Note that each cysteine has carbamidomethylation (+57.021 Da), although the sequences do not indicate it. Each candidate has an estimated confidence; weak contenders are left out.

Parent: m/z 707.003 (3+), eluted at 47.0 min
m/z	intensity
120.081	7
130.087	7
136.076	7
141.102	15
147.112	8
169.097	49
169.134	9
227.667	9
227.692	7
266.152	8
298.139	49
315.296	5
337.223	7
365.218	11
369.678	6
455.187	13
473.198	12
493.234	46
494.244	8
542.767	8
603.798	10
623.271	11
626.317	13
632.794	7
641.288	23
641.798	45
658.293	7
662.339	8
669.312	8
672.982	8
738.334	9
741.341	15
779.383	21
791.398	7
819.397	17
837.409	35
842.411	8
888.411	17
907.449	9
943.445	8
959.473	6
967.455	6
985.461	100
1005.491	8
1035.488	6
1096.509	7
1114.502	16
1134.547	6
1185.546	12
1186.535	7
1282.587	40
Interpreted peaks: y1 +K 147.112; y5 626.317; y6 +D 741.341; y7 +F 888.411; y8 +P 985.461; y8^2+ 493.234; y9 +E 1114.502; y10 +A 1185.546; y11 +P 1282.587; y11^2+ 641.798; b5 473.198; b7 +PA 641.288; b8 +P 738.334; b9 +V 837.409; b11 +PA 1005.491; b12 +E 1134.547; y1-NH3 130.087; y8-H2O 967.455; y11-H2O^2+ 632.794; y17-H2O^2+ 943.445; b5-H2O 455.187; b7-H2O 623.271; b9-H2O 819.397; PA-CO internal 141.102; PA internal 169.097; PAP internal 266.152; EPA internal 298.139; PAPV internal 365.218; imm. F 120.081; imm. Y 136.076
Leading candidate: GGTQEPAPVPAEPFDNTTYK
Reliability: 99%
Molecular formula: C94H139N23O33
Monoisotopic mass: 2117.9906 Da
Bond coverage: 11 of 19
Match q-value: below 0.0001
Protein match: Isoform 2 of NADH dehydrogenase [ubiquinone] flavoprotein 3, mitochondrial (NDUFV3, P56181-2)
Protein's organism: Homo sapiens
Order not fixed by the main ion series: G1-E5, P6-A7, N16-Y19

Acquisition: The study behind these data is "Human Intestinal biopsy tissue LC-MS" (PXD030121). Species of origin: Homo sapiens. The sample: material: colon biopsy tissue; clinical group: severe ulcerative colitis; treatment: none (no infliximab history). Proteins were proteolysed with trypsin. Instrument used: Orbitrap Exploris 480. Fragmentation used: HCD.